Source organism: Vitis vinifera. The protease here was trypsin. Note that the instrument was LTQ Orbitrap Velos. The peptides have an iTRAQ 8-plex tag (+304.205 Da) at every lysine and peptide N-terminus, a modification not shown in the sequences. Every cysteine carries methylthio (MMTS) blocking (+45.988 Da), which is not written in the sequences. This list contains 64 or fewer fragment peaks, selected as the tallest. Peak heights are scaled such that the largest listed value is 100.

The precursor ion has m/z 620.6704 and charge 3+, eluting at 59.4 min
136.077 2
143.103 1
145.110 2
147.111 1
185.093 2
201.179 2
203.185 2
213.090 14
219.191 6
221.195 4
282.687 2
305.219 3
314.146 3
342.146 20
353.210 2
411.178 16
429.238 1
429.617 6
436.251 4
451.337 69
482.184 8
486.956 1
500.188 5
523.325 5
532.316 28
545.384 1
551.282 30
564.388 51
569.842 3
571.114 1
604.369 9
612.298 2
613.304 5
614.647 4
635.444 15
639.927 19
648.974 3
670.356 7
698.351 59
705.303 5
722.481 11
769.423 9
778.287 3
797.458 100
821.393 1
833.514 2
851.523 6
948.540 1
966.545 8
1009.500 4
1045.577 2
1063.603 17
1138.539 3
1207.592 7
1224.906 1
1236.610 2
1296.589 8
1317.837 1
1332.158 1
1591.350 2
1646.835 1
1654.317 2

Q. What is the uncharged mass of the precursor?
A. Computed: 1858.989 Da. Method: (m/z − 1.00728) × 3.

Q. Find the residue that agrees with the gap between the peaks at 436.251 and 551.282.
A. Subtraction gives 115.031, which matches the residue mass of aspartate (D) (115.027).

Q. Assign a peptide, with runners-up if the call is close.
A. MDFVPDESAIK
Match probability: 99%

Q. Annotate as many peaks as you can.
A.
- 564.388: y2
- 635.444: y3
- 722.481: y4
- 851.523: y5
- 966.545: y6
- 1063.603: y7
- 532.316: y7++
- 436.251: b1
- 551.282: b2
- 698.351: b3
- 1009.500: b6
- 1138.539: b7
- 1296.589: b9
- 833.514: y5-H2O
- 948.540: y6-H2O
- 1045.577: y7-H2O
- 1207.592: b8-H2O
- 670.356: a3
- 185.093: int. PD-CO
- 213.090: int. PD
- 305.219: intact tag

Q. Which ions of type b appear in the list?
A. b1, b2, b3, b6, b7 and b9.

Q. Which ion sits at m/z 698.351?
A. m/z 698.351 is identified as b3, representing the first 3 residues (MDF), charge 1+.